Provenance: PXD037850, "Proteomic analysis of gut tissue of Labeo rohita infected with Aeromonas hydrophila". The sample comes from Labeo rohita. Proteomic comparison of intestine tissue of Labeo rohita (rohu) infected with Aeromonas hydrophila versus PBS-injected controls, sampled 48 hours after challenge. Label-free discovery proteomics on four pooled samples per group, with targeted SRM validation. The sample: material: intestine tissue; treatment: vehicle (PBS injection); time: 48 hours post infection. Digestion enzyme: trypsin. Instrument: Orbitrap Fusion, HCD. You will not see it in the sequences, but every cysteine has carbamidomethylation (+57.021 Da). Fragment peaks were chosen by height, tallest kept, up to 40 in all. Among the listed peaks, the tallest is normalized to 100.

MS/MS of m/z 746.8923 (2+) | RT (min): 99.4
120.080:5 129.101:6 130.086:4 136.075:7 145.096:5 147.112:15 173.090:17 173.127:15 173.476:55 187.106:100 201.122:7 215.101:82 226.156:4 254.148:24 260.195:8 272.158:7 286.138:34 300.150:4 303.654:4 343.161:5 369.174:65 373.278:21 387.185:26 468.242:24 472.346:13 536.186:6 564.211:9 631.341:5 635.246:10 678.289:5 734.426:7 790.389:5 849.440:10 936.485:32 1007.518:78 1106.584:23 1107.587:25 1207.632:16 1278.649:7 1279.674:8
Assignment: DVATVASDMMVLLK, confident, 99%
PTMs: none | Error: +1.6 ppm | Explained intensity: 81% | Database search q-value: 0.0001 | Measured neutral mass: 1491.770 Da | Order taken from the database: D1-V2, S7-D8
Peak identities: y1-18 (129.101); y1-17 (130.086); int(AT-28) (145.096); y1 (147.112); int(AT) (173.090); int(TV-28) (173.127); a2 (187.106); int(TV) (201.122); b2 (215.101); int(VAT-18) (254.148); y2 (260.195); int(VAT) (272.158); b3 (286.138); b4-18 (369.174); y3 (373.278); b4 (387.185); b5-18 (468.242); y4 (472.346); y6 (734.426); y8 (936.485); y9 (1007.518); y10 (1106.584); y10 isotope (1107.587); y11 (1207.632)